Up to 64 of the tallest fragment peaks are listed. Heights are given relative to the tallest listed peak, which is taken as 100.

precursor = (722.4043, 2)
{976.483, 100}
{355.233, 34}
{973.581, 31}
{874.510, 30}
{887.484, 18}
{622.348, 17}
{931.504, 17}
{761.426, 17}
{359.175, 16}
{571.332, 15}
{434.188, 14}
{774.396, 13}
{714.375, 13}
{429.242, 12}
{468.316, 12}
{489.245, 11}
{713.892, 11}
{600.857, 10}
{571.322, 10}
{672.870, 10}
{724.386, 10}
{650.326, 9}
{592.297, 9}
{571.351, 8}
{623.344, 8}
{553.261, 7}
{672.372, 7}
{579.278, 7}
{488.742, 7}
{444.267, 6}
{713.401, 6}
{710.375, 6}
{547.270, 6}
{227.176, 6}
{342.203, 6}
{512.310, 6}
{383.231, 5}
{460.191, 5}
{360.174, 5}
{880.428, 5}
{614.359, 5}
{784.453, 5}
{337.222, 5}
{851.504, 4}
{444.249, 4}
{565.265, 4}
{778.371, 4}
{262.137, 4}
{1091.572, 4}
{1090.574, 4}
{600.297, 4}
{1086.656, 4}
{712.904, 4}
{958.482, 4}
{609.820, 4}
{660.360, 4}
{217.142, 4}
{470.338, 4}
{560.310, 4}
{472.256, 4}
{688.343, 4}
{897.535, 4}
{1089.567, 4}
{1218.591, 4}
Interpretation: SILDKINLIGDDK 98%
Formula: C63H110N16O22 | Theoretical neutral mass: 1442.7981 Da | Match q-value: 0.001 | Source protein: Ferritin (ftnA_1, A0A1G5C9Q7) | Protein positions: 136-148 | Residues the ladder does not order: S1-I2, L3-D4, G10-D11, D12-K13
Identified fragments:
ion	m/z
y8	887.484
y11^2	622.348
y4	434.188
y7	774.396
b4	429.242
precursor-NH3^2	713.892
precursor-H2O^2	713.401
y5	547.270
b7	784.453
y8^2	444.249
y2	262.137
y6	660.360
b8	897.535
Likely also present: MINIVLFGKPGAGK/2 at m/z 722.92, with b3 359.175, b4 472.256, y7 614.359, y8 761.426, y9 874.510, y10 973.581

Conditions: Species sampled: Flavobacterium sp. F52. Experimental condition: material: whole cells; medium: minimal A medium with glucose. The protein sample was treated with trypsin for digestion. The instrument used was Orbitrap Fusion.